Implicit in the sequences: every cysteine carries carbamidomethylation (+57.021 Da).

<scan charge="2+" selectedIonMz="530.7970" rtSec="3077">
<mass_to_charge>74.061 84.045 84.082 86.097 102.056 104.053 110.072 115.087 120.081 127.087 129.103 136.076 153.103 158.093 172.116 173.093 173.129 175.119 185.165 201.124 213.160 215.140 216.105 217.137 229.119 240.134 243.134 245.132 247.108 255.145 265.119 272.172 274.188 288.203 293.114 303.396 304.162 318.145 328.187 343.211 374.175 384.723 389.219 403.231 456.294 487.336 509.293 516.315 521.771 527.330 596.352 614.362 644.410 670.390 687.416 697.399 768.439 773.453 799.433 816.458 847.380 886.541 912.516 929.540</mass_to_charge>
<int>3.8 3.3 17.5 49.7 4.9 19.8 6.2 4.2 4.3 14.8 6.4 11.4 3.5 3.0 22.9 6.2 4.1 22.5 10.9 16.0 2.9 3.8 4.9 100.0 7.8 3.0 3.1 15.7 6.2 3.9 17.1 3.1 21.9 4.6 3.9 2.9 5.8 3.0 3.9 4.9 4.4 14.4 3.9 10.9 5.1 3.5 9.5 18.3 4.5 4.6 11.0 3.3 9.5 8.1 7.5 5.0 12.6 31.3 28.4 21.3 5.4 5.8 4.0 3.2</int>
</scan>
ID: MIEK[+43.0058]LEVR
Chance of being right: 90%
Mods: carbamylation on K4
Chemical formula: C45H81N13O14S
Cleavages seen: 7 of 7
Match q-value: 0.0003
Observed mass: 1059.579 Da
Order not fixed by the main ion series: none
Explained peaks: 175.119 -> y1 | 274.188 -> y2 | 403.231 -> y3 | 516.315 -> y4 | 687.416 -> y5 | 816.458 -> y6 | 929.540 -> y7 | 245.132 -> b2 | 374.175 -> b3 | 158.093 -> y1-NH3 | 670.390 -> y5-NH3 | 799.433 -> y6-NH3 | 912.516 -> y7-NH3 | 217.137 -> a2 | 201.124 -> EV-CO internal | 215.140 -> IE-CO internal | 229.119 -> EV internal | 243.134 -> IE internal | 84.045 -> Imm-E-H2O | 86.097 -> Imm-L/I | 102.056 -> Imm-E | 104.053 -> Imm-M

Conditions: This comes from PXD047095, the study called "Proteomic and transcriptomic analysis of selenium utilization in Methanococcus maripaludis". The biological material was derived from Methanococcus maripaludis. The study asks which genes and proteins of the methanogenic archaeon Methanococcus maripaludis respond to selenium supply. Five replicate cultures grown with selenite (culture 0) were serially passaged eight times in selenium-free medium (cultures 1 to 8), and the proteome and transcriptome of selenium-adequate and selenium-depleted cells were compared. Selenium sources and putative transporter mutants were further tested with a reporter strain. Sample details: strain: JJ (DSM 2067); genome: CP026606; material: cells; medium: McSe medium. Proteolytic enzyme: trypsin. The instrument was Q Exactive, and the fragmentation method was HCD.